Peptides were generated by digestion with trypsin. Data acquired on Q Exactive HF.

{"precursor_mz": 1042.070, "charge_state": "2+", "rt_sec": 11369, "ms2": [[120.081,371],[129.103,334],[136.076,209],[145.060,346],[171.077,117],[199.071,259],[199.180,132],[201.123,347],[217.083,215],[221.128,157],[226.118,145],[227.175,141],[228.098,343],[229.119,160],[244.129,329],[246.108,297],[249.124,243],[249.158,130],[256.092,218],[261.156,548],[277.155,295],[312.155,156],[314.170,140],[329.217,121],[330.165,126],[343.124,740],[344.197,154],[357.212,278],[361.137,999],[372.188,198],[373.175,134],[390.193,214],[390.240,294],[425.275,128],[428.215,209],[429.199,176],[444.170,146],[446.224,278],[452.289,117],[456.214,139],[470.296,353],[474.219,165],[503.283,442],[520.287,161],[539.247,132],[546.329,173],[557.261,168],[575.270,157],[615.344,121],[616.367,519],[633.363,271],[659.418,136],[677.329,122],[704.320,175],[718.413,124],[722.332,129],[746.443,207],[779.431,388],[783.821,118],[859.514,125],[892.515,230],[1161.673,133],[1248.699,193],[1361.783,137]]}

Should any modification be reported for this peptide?
No.

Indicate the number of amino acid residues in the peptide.
The peptide is 19 residues long.

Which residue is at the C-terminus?
K (lysine).

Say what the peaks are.
261.156 [y2 +NK], 390.193 [y3 +E], 503.283 [y4 +L], 616.367 [y5 +L], 779.431 [y6 +Y], 892.515 [y7 +L], 1161.673 [y10 +GVI], 1248.699 [y11 +S], 1361.783 [y12 +L], 145.060 [b2 +SG], 246.108 [b3 +T], 361.137 [b4 +D], 474.219 [b5 +I], 575.270 [b6 +T], 722.332 [b7 +F], 129.103 [y1-H2O], 244.129 [y2-NH3], 372.188 [y3-H2O], 373.175 [y3-NH3], 228.098 [b3-H2O], 343.124 [b4-H2O], 456.214 [b5-H2O], 557.261 [b6-H2O], 704.320 [b7-H2O], 446.224 [a5], 199.071 [int TD-H2O], 199.180 [int IL-CO], 201.123 [int LS], 217.083 [int TD], 221.128 [int TF-CO], 227.175 [int IL], 229.119 [int DI], 249.124 [int TF], 249.158 [int LY-CO], 277.155 [int LY], 312.155 [int TDI-H2O], 330.165 [int TDI], 357.212 [int LSGV], 390.240 [int ILY], 120.081 [imm F], 136.076 [imm Y]

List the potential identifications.
- SGTDITFLSGVILYLLENK | secure, 99%

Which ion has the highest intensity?
m/z 361.137 is b4: the first 4 residues (SGTD), charge 1+.